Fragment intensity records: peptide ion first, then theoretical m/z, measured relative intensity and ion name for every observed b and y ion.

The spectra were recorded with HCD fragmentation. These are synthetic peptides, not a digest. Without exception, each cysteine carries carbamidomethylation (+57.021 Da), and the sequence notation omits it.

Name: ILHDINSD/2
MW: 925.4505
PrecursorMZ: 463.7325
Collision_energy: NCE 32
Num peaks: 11
134.045 62 y1
221.077 71 y2
227.175 5 b2
240.134 7 b4^2
353.698 5 b6^2
364.234 31 b3
479.261 100 b4
592.345 38 b5
700.290 2 y6
706.388 26 b6
793.420 6 b7

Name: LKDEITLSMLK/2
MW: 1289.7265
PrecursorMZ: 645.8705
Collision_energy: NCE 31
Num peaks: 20
147.113 10 y1
242.186 20 b2
260.197 9 y2
357.213 10 b3
391.237 6 y3
478.269 13 y4
486.256 6 b4
589.328 47 y10^2
591.353 7 y5
599.340 4 b5
692.401 26 y6
700.388 2 b6
805.485 17 y7
813.472 2 b7
900.504 3 b8
934.528 18 y8
1031.544 9 b9
1049.555 100 y9
1144.628 3 b10
1177.650 4 y10

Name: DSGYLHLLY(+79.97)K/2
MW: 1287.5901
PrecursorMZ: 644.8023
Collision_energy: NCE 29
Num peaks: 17
147.113 79 y1
260.088 11 b3
377.188 17 y5^2
390.142 66 y2
423.151 11 b4
503.227 39 y3
536.235 11 b5
543.773 62 y8^2
587.289 100 y9^2
616.311 61 y4
673.294 19 b6
753.370 96 y5
786.378 15 b7
866.454 55 y6
899.462 18 b8
1086.538 13 y8
1142.492 13 b9

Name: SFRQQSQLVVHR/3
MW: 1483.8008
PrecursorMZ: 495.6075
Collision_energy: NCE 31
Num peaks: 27
156.593 3 y2^2
175.119 24 y1
206.127 7 y3^2
235.108 5 b2
255.661 9 y4^2
260.137 2 b4^2
312.178 25 y2
324.167 9 b5^2
367.683 13 b6^2
391.209 8 b3
411.246 85 y3
419.748 2 y7^2
431.712 12 b7^2
488.254 9 b8^2
510.315 100 y4
519.267 11 b4
537.788 1 b9^2
623.399 71 y5
625.857 19 y10^2
647.326 23 b5
734.358 15 b6
751.457 14 y6
838.489 7 y7
862.417 36 b7
975.501 13 b8
1074.569 3 b9
1173.637 2 b10